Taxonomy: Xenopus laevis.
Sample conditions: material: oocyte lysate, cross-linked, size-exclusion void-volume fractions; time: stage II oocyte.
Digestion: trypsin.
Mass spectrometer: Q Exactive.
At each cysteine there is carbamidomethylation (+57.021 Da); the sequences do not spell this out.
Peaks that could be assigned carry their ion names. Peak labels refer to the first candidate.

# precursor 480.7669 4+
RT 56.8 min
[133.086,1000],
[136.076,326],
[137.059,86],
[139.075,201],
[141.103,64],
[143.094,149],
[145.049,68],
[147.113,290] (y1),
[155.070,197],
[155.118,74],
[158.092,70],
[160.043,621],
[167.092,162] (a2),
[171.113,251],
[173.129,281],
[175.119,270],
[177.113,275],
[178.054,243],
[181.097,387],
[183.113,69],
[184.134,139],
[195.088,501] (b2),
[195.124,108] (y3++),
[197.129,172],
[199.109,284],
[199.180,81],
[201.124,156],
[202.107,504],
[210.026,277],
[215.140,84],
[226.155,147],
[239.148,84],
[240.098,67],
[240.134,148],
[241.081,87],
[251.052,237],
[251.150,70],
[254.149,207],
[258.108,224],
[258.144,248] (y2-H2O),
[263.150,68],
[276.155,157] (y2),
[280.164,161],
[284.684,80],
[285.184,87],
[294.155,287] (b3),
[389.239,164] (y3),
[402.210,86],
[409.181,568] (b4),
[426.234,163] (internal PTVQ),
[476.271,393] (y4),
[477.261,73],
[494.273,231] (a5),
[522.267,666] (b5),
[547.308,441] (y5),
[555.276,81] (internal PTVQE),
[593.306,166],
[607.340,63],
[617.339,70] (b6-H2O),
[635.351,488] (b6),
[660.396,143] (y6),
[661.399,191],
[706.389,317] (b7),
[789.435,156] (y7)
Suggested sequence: GHVDILAPTVQELASLEK
Match probability: 99%
PTMs: none
Intensity explained: 40%
Bonds covered: 13 of 17
Source protein: ATP-dependent RNA helicase DDX1 (ddx1, A2VD92)
Location: 703-720
Organism: Xenopus laevis
Stretches of unproven order: G1-H2, P8-Q11